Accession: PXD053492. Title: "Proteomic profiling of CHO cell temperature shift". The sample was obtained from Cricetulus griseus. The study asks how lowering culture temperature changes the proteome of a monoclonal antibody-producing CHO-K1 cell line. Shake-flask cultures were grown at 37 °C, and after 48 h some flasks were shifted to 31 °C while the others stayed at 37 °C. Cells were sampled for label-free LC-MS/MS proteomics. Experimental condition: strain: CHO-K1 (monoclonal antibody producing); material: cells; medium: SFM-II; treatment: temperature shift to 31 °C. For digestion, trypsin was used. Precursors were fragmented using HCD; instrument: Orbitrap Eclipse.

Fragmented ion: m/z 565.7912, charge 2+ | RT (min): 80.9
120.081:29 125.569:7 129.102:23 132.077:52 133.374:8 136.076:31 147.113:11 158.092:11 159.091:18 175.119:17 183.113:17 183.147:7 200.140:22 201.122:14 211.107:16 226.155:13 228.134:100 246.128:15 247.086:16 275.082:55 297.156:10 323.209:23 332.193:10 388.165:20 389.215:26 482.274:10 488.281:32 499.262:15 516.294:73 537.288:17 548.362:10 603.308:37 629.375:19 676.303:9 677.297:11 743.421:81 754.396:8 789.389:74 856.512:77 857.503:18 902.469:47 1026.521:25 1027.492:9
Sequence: NC(+57.02)INIPLMR
Chance of being right: 99%
Other candidates: none found
Mods: carbamidomethylation on C2
Elemental formula: C47H83N15O13S2
Calculated monoisotopic mass: 1129.5736 Da
Precursor error: -5.1 ppm
Intensity explained: 33%
Cleavages seen: 5 of 8
Precursor neutral mass: 1129.568 Da
Cleavage: one end was not made by the enzyme
Order taken from the database: N1-C2, P6-M8
Ions assigned:
y1-NH3+ 158.092
y1+ 175.119
a2+ 247.086
b2+ 275.082
b3+ 388.165
y4-NH3+ 499.262
y4+ 516.294
y5+ 629.375
y6+ 743.421
y7+ 856.512